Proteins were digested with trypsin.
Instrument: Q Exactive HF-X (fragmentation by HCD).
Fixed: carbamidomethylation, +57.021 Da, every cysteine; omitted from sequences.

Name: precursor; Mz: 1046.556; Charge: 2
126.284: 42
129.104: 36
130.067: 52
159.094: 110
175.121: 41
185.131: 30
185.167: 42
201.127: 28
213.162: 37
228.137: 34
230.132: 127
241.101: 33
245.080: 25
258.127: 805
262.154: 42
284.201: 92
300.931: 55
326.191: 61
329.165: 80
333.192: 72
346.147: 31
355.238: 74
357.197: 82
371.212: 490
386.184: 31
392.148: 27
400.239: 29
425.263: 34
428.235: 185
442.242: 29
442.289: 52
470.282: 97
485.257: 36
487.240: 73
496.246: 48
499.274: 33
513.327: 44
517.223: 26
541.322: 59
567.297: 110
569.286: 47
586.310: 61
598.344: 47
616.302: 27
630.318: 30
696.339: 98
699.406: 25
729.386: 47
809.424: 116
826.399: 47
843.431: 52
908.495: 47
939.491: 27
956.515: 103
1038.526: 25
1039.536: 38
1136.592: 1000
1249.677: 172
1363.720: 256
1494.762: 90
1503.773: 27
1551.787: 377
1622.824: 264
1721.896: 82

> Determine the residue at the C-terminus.
Arginine (R).

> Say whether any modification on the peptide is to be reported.
No reportable modification.

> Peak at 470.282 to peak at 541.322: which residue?
The spacing comes out at 71.040. That corresponds to alanine (A), residue mass 71.037.

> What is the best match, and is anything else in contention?
WAIVAGMNLPMVIEAYASR [secure]

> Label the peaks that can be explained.
* 159.09 = Imm-W
* 175.12 = y1
* 185.13 = internal AI
* 185.17 = internal IV-CO
* 213.16 = internal IV
* 228.14 = internal NL
* 230.13 = a2
* 258.13 = b2
* 262.15 = y2
* 284.20 = internal AIV
* 333.19 = y3
* 355.24 = internal AIVA
* 371.21 = b3
* 442.29 = a4
* 470.28 = b4
* 513.33 = a5
* 541.32 = b5
* 567.30 = y5
* 598.34 = b6
* 696.34 = y6
* 729.39 = b7
* 809.42 = y7
* 826.40 = b8-NH3
* 843.43 = b8
* 908.50 = y8
* 939.49 = b9-NH3
* 956.52 = b9
* 1039.54 = y9
* 1136.59 = y10
* 1249.68 = y11
* 1363.72 = y12
* 1494.76 = y13
* 1551.79 = y14
* 1622.82 = y15
* 1721.90 = y16

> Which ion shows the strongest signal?
m/z 1136.592 is identified as y10, representing the last 10 residues (PMVIEAYASR), charge 1+.

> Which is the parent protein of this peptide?
PTS system mannose-specific EIIAB component (CKN69_02930, A0A2R8A4Z0, Carnobacterium divergens), residues 87 to 105 (not unique: other genes encoding it, 1).

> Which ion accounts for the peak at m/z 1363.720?
The peak at m/z 1363.720 is y12: the last 12 residues (NLPMVIEAYASR), charge 1+.

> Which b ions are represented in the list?
b2, b3, b4, b5, b6, b7, b8 and b9.